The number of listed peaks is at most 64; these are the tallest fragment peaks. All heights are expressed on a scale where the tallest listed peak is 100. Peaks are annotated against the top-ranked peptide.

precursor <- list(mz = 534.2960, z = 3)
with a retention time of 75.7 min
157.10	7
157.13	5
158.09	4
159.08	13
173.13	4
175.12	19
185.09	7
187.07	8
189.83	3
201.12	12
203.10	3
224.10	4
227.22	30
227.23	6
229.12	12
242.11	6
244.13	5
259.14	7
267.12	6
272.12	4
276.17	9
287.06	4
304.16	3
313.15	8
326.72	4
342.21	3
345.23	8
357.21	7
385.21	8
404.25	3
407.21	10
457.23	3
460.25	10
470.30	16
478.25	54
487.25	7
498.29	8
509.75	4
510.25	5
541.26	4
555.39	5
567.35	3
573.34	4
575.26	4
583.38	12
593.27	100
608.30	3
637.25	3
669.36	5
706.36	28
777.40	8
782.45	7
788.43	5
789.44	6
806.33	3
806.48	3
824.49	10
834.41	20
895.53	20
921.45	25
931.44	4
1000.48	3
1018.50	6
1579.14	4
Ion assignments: 157.10 = int. PS-CO, 158.09 = y1-NH3, 159.08 = int. DA-CO, 175.12 = y1, 185.09 = int. PS, 187.07 = int. DA, 201.12 = int. DL-CO, 224.10 = int. PSG-H2O, 229.12 = int. DL, 242.11 = int. PSG, 244.13 = int. KD, 259.14 = y2-NH3, 276.17 = y2, 313.15 = int. PSGA, 342.21 = int. DLL, 357.21 = b3, 407.21 = y3, 470.30 = b4, 478.25 = y4, 509.75 = y10++, 510.25 = y10++ isotope, 541.26 = int. PSGAID, 575.26 = y5-H2O, 583.38 = b5, 593.27 = y5, 706.36 = y6, 777.40 = y7, 806.48 = b8-H2O, 824.49 = b8, 834.41 = y8, 895.53 = b9, 921.45 = y9, 1000.48 = y10-H2O, 1018.50 = y10
Potential peptides:
  IKDLLPSGAIDAMTR, 99%
Mods: none; Calculated mass: 1599.8654 Da; Matched intensity: 73%; Precursor neutral mass: 1599.866 Da; Order not fixed by the main ion series: I1-D3

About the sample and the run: Sample source (organism): Danio rerio. The protein sample was treated with trypsin for digestion. How were the ions fragmented? By HCD.